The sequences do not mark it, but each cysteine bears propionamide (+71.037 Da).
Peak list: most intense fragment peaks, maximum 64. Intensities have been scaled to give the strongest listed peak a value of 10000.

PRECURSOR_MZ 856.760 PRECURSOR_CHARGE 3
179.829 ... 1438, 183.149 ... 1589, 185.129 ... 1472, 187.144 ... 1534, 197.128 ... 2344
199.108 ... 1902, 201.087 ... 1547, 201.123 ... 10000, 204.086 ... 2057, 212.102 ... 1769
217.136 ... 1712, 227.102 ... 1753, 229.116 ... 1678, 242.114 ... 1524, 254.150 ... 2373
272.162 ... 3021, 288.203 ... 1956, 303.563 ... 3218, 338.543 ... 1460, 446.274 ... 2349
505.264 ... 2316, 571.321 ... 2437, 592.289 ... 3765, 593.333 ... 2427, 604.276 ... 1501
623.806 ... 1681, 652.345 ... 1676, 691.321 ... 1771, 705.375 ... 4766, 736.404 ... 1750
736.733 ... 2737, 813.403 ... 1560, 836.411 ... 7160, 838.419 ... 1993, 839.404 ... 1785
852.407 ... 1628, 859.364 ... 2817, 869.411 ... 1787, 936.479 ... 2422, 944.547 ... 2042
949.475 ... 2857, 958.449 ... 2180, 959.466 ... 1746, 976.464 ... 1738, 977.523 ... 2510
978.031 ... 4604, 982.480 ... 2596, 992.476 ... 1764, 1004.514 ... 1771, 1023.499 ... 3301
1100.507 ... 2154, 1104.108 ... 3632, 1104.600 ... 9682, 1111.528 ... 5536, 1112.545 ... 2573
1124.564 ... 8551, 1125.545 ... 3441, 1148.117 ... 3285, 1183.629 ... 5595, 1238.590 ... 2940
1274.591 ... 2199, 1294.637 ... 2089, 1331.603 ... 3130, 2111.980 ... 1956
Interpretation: YPTHIEGALEYGITSDDLFWLK [90%]
Formula: C121H174N26O36
Calculated mass: 2567.2584 Da
Explained intensity: 20%
Bond coverage: 10 of 21
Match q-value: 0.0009
Protein match: Thioredoxin reductase 2, mitochondrial (TXNRD2, Q9N2I8)
Residues: 181-202
Protein's organism: Bos taurus
Neutral mass: 2567.258 Da
Annotation: y3 (446.274), y4 (593.333), b8 (869.411), y7 (936.479), b9 (982.480), y8 (1023.499), b10 (1111.528), y9 (1124.564), b11 (1274.591), y11 (1294.637), b12 (1331.603)

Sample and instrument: Organism: Bos taurus. Protease: trypsin. The instrument used was Q Exactive HF.